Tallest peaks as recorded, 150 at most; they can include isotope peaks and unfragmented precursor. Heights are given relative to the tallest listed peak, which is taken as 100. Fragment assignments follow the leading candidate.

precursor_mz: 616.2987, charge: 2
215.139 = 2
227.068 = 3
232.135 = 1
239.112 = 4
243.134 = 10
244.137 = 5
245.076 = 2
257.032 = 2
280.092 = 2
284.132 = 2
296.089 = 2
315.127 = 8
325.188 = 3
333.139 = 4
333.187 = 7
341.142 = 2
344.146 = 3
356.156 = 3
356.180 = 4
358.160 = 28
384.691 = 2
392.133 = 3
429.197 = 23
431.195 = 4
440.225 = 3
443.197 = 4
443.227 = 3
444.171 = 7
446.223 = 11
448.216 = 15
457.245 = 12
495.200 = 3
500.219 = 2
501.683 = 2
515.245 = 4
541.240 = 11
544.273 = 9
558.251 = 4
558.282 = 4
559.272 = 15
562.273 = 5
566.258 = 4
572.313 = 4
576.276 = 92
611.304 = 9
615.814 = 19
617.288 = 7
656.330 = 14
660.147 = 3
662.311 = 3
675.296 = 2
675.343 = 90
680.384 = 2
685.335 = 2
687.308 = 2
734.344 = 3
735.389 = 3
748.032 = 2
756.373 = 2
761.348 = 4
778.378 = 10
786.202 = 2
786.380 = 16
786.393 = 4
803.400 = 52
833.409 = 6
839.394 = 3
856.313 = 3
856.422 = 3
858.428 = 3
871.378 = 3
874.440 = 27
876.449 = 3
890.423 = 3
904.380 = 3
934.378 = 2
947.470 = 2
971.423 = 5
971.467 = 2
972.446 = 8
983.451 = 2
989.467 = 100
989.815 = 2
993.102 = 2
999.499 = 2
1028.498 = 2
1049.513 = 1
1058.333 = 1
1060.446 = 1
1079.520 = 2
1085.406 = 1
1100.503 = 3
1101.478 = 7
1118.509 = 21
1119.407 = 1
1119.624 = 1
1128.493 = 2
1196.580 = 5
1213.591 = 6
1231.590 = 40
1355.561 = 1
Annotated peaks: 333.187 is y3 +TGR | 448.216 is y4 +D | 576.276 is y5 +Q | 675.343 is y6 +V | 803.400 is y7 +Q | 874.440 is y8 +A | 989.467 is y9 +D | 1118.509 is y10 +E | 243.134 is b2 +IE | 358.160 is b3 +D | 429.197 is b4 +A | 656.330 is b6 +QV | 431.195 is y4-NH3 | 786.380 is y7-NH3 | 856.422 is y8-H2O | 971.467 is y9-H2O | 972.446 is y9-NH3 | 1100.503 is y10-H2O | 1101.478 is y10-NH3 | 215.139 is a2 | 1231.590 is parent | 227.068 is int. ED-H2O | 245.076 is int. ED | 444.171 is int. EDAQ
Top candidate: IEDAQVQDTGR 0.99
Modifications: none; Chemical formula: C49H82N16O21; Error: -1.0 ppm; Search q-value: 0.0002; Protein's organism: Homo sapiens; Neutral mass: 1230.583 Da

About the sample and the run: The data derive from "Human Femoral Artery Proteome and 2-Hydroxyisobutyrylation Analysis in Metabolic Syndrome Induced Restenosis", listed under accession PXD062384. Source organism: Homo sapiens. Protease: trypsin. Data acquired on timsTOF Pro. The peak lists were processed by MaxQuant, which moves fragments of known charge to their 1+ m/z.